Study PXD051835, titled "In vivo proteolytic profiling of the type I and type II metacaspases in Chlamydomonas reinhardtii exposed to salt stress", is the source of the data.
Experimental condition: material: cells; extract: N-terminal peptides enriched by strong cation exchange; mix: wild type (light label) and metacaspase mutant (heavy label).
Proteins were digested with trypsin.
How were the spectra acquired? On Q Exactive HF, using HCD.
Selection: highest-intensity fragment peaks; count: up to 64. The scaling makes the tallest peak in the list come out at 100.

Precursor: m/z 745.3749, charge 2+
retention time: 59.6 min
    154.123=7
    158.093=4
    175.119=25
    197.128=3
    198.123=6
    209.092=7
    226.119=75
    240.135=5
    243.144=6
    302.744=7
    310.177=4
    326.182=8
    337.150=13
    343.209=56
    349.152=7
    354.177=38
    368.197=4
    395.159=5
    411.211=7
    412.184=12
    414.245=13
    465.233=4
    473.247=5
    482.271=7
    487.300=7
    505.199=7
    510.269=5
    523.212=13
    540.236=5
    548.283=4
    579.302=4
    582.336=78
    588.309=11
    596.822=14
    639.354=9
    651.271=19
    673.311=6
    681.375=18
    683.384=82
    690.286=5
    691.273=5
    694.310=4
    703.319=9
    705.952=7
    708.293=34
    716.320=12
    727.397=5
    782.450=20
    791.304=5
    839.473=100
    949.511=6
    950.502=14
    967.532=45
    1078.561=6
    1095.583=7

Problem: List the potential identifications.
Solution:
#1 (pyro)-QGEPQQGVTPAAPAR (confidence 99%)

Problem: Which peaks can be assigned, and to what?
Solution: 175.119: y1, 343.209: y3, 414.245: y4, 582.336: y6, 683.384: y7, 782.450: y8, 839.473: y9, 967.532: y10, 1095.583: y11, 596.822: y12++, 395.159: b4, 523.212: b5, 651.271: b6, 708.293: b7, 158.093: y1-NH3, 326.182: y3-NH3, 949.511: y10-H2O, 950.502: y10-NH3, 1078.561: y11-NH3, 588.309: y12-NH3++, 505.199: b5-H2O, 690.286: b7-H2O, 691.273: b7-NH3, 198.123: PQ-CO internal, 226.119: PQ internal, 240.135: PAA internal, 354.177: PQQ internal, 412.184: GEPQ internal, 510.269: PQQGV internal